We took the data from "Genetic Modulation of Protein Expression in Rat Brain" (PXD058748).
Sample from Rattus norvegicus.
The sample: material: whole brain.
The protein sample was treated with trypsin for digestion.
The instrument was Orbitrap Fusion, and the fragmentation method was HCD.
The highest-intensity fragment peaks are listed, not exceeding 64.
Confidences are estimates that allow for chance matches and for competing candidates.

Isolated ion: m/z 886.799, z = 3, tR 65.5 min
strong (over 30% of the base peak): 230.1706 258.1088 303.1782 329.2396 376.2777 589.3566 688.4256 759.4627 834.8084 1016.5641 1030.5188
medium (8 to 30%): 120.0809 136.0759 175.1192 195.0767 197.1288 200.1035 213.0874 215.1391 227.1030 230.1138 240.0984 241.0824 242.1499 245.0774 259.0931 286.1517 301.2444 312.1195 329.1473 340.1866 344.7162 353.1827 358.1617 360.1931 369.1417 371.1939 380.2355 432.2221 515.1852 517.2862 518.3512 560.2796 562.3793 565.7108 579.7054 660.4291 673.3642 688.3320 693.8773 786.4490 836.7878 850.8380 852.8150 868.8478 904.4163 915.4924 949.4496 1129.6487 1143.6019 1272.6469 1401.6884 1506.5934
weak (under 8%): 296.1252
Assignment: [TMT6plex]-VPYVAQEIQEEIDELLQEQR (99%)
Modified residues: a TMT 6/10/11-plex tag on the N-terminus
Theoretical neutral mass: 2657.3751 Da
Observed mass: 2657.375 Da
Order not fixed by the main ion series: P2-Y3, Q6-E7
Fragment annotation: 688.4256 b4; 329.2396 b1; 589.3566 b3; 759.4627 b5; 230.1706 cleaved tag; 1016.5641 b7; 303.1782 y2; 258.1088 internal QE; 1030.5188 y8; 241.0824 internal EE-H2O; 200.1035 internal AQ; 175.1192 y1; 915.4924 y7; 673.3642 y5; 560.2796 y4; 240.0984 internal QE-H2O; 786.4490 y6; 1143.6019 y9; 1129.6487 b8; 358.1617 internal EID; 301.2444 a1; 371.1939 internal QEI; 432.2221 y3; 1272.6469 y10; 660.4291 a4; 688.3320 internal PYVAQE; 245.0774 internal DE; 286.1517 y2-NH3; 1401.6884 y11; 259.0931 internal EE; 360.1931 internal PYV; 230.1138 internal QE-CO; 353.1827 internal QEI-H2O; 242.1499 internal IQ; 136.0759 Imm-Y; 329.1473 internal AQE